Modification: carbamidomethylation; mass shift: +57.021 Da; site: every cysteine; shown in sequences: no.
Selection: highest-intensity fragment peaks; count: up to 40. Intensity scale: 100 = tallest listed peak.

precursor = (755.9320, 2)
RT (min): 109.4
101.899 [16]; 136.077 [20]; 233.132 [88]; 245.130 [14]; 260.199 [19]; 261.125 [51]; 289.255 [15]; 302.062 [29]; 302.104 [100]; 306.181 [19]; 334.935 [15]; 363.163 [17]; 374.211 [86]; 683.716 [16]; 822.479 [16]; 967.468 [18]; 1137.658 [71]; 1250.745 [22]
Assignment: M[+15.9949]LLTTLVASAAYLK, 0.90
Molecular formula: C69H119N15O20S
Precursor error: +1.2 ppm
Bond coverage: 4 of 13
Residues whose order the peaks leave open: M1-L2, T4-L6, V7-Y12, L13-K14
Fragment matches: 260.199 [y2 +LK] | 822.479 [y8] | 1137.658 [y11 +TTL] | 1250.745 [y12 +L] | 261.125 [b2 +M[+15.9949]L] | 374.211 [b3 +L] | 233.132 [a2] | 136.077 [Y immonium]

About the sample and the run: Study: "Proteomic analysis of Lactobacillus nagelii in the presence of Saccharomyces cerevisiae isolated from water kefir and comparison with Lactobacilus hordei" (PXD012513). Conditions of this sample: organism: Liquorilactobacillus hordei; strain: TMW 1.1822; material: whole culture cells; treatment: none (single culture); time: 10 hour; medium: water kefir medium. Protease: trypsin. Tandem mass spectra were obtained on Q Exactive HF by means of HCD fragmentation.